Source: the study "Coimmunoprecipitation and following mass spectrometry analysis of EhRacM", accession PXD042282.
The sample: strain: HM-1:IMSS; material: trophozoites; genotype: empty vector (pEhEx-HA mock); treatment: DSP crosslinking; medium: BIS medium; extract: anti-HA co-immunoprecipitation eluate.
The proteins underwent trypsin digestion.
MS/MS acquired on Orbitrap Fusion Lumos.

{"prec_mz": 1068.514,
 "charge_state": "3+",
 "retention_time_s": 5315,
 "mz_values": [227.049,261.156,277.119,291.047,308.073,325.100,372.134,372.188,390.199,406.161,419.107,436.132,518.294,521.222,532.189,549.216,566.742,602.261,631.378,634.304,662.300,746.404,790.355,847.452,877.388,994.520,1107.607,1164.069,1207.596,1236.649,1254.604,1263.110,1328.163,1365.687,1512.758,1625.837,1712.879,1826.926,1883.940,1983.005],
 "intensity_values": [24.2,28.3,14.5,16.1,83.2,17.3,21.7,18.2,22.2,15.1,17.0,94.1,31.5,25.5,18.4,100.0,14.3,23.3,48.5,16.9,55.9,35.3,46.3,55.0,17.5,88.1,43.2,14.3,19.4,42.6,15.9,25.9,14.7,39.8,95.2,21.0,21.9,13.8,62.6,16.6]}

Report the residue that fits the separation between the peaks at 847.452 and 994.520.
Subtraction gives 147.068, which matches the residue mass of phenylalanine (F) (147.068).

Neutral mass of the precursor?
Mass (neutral) 3202.520 Da, computed as (m/z − 1.00728) × 3.

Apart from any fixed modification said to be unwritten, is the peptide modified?
Affirmative: carbamidomethylation on C1 and oxidation on M2.

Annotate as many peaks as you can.
261.16 -> y2 +NK, 390.20 -> y3 +E, 518.29 -> y4 +K, 631.38 -> y5 +L, 746.40 -> y6 +D, 847.45 -> y7 +T, 994.52 -> y8 +F, 1107.61 -> y9 +I, 1236.65 -> y10 +E, 1365.69 -> y11 +E, 1512.76 -> y12 +F, 1625.84 -> y13 +I, 1712.88 -> y14 +S, 1826.93 -> y15 +N, 1883.94 -> y16 +G, 1983.01 -> y17 +V, 1164.07 -> y21^2+, 1207.60 -> y22^2+ +S, 1328.16 -> y24^2+ +LQ, 308.07 -> b2 +C[Carbamidomethyl]M[Oxidation], 436.13 -> b3 +Q, 549.22 -> b4 +L, 662.30 -> b5 +L, 790.36 -> b6 +Q, 877.39 -> b7 +S, 372.19 -> y3-H2O, 1263.11 -> y23-NH3^2+, 372.13 -> b3-CH4SO, 419.11 -> b3-NH3, 532.19 -> b4-NH3, 521.22 -> a4, 634.30 -> a5, 277.12 -> internal FE, 406.16 -> internal FEE

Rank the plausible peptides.
* C[Carbamidomethyl]M[Oxidation]QLLQSGESAVGNSIFEEIFTDLKENK	99%

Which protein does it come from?
Glycosyltransferase, putative (EHI_085980, C4M353), residues 783 to 810.